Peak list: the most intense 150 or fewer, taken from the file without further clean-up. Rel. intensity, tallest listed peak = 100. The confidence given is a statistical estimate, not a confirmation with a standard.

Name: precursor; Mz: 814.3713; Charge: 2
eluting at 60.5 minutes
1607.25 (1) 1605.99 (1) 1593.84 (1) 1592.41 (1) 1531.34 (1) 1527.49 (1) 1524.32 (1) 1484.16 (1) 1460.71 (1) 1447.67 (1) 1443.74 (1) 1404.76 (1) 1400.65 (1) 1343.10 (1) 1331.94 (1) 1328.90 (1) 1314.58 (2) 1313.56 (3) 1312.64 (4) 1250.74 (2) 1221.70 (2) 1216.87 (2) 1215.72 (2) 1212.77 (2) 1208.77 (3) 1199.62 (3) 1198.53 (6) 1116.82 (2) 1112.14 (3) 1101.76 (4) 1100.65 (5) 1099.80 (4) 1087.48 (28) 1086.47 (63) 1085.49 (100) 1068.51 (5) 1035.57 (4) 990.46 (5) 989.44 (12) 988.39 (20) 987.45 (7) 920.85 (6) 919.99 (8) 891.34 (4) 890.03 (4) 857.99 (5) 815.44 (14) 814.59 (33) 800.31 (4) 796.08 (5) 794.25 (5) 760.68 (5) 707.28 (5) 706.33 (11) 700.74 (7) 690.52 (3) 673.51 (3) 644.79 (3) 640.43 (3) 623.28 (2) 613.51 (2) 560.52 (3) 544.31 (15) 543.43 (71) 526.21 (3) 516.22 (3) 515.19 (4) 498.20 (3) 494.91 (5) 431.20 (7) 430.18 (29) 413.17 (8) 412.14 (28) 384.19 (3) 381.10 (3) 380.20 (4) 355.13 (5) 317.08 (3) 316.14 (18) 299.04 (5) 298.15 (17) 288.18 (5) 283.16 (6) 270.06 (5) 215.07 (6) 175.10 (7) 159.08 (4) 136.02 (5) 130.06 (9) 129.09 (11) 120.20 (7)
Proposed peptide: EWNLPPNAPACMER, high, 99%
Mods: none
Intensity explained: 60%
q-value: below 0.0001
Stretches of unproven order: E1-W2, N7-A8, P9-E13
Fragment ions: 175.10 [y1] | 706.33 [y6] | 891.34 [y8] | 988.39 [y9] | 494.91 [y9²⁺] | 1085.49 [y10] | 543.43 [y10²⁺] | 1198.53 [y11] | 1312.64 [y12] | 316.14 [b2] | 430.18 [b3] | 640.43 [b5] | 1068.51 [y10-NH3] | 298.15 [b2-H2O] | 412.14 [b3-H2O] | 526.21 [b4-NH3] | 623.28 [b5-NH3] | 288.18 [a2] | 515.19 [a4] | 159.08 [immonium W] | 431.20 [b3+i] | 707.28 [y6+i] | 989.44 [y9+i] | 1086.47 [y10+i] | 1199.62 [y11+i] | 1313.56 [y12+i]

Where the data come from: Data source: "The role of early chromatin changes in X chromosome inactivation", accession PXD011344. The sample was prepared from Mus musculus. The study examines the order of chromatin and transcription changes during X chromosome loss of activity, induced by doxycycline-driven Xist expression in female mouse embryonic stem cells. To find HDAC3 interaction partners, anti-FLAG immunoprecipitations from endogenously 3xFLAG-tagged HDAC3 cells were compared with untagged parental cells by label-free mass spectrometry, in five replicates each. Experimental condition: strain: TX1072 female embryonic stem cell line or derived clone; material: embryonic stem cell nuclear extract; extract: anti-FLAG immunoprecipitation, on-bead digest. The digesting enzyme was trypsin. MS instrument: Orbitrap Fusion | fragmentation: HCD. Fragment tolerance: 0.5 m/z.